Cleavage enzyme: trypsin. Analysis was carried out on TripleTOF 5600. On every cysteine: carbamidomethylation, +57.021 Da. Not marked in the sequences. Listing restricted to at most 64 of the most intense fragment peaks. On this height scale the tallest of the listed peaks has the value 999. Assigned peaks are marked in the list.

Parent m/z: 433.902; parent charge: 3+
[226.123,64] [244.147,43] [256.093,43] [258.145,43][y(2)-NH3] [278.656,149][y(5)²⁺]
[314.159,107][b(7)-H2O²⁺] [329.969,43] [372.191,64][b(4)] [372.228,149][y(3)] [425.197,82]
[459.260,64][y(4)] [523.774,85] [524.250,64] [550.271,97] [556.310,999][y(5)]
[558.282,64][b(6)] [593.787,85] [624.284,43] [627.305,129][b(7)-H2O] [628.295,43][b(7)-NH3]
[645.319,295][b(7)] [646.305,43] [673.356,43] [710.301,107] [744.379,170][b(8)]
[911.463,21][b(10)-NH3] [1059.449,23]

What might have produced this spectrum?
KGDAVSSVPSPQK (0.99)

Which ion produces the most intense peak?
The ion y(5) gives the peak at m/z 556.310; it corresponds to the last 5 residues (PSPQK), charge 1+.

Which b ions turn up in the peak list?
b4, b6, b7 and b8.

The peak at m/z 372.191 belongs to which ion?
The peak at m/z 372.191 is b(4): the first 4 residues (KGDA), charge 1+.

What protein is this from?
IQ domain-containing protein N (A0A8D0XMN2), residues 1760 to 1772; it is shared, with other genes numbering 9.